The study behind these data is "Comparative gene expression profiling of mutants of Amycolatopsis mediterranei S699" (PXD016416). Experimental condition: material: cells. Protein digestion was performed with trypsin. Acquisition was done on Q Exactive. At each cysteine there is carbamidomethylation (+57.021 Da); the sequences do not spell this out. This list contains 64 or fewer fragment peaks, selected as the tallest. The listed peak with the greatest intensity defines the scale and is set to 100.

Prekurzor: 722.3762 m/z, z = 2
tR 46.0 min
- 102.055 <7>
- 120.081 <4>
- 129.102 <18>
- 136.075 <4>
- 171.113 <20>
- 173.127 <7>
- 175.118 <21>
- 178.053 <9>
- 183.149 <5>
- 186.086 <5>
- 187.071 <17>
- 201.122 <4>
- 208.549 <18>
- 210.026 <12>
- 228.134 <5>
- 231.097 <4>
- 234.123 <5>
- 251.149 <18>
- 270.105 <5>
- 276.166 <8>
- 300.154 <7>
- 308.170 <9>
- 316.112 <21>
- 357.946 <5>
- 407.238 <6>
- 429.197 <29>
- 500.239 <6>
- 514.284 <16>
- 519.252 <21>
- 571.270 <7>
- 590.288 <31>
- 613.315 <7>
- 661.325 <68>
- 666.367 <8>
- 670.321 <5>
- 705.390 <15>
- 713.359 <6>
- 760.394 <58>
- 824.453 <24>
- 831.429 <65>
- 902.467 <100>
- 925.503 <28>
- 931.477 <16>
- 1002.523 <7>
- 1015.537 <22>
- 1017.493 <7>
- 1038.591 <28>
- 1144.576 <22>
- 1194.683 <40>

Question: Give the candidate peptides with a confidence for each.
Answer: LGEEIAAVAAGGETR
Chance of being right: 0.99

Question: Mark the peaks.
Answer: 175.118: y1 +R; 276.166: y2 +T; 519.252: y5 +GGE; 590.288: y6 +A; 661.325: y7 +A; 760.394: y8 +V; 831.429: y9 +A; 902.467: y10 +A; 171.113: b2 +LG; 300.154: b3 +E; 429.197: b4 +E; 613.315: b6 +IA; 925.503: b10; 186.086: internal AGG; 187.071: internal GE; 231.097: internal ET; 316.112: internal GEE; 102.055: imm(E)
Probable second peptide in the scan: LHGVITPSPSPLAR/2 at m/z 722.92, with 251.149: b2; 308.170: b3; 407.238: b4; 1038.591: y10; 1194.683: y12